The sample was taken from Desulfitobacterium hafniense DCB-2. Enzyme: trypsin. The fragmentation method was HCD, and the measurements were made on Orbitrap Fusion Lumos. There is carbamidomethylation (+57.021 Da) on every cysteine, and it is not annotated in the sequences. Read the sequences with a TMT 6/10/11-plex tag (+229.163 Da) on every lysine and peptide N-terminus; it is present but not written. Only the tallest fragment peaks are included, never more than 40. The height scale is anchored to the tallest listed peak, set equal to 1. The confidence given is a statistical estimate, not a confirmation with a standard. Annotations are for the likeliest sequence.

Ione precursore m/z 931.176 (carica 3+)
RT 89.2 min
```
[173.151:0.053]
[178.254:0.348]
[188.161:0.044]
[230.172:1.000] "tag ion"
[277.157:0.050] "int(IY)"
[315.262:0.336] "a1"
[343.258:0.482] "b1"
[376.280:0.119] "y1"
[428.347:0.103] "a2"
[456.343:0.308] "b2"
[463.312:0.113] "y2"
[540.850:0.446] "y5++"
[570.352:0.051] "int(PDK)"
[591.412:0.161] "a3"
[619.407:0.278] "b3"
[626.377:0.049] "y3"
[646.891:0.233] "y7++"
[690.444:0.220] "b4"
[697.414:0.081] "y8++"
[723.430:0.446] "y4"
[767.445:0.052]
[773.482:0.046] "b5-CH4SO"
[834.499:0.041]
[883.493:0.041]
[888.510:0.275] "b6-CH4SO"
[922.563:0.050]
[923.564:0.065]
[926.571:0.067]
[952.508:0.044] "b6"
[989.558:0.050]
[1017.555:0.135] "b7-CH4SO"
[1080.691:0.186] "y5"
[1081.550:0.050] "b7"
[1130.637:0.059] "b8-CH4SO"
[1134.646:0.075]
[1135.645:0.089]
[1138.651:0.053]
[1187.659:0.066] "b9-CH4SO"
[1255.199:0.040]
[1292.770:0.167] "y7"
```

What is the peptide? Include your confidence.
  IIYAM(+15.99)DELGM(+15.99)TPDKPYSK (99%)

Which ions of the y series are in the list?
y1, y2, y3, y4, y5, y7 and y8.

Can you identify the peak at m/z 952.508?
The signal at m/z 952.508 corresponds to b6, namely the first 6 residues (IIYAMD), charge 1+.

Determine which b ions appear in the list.
b1, b2, b3, b4, b6 and b7.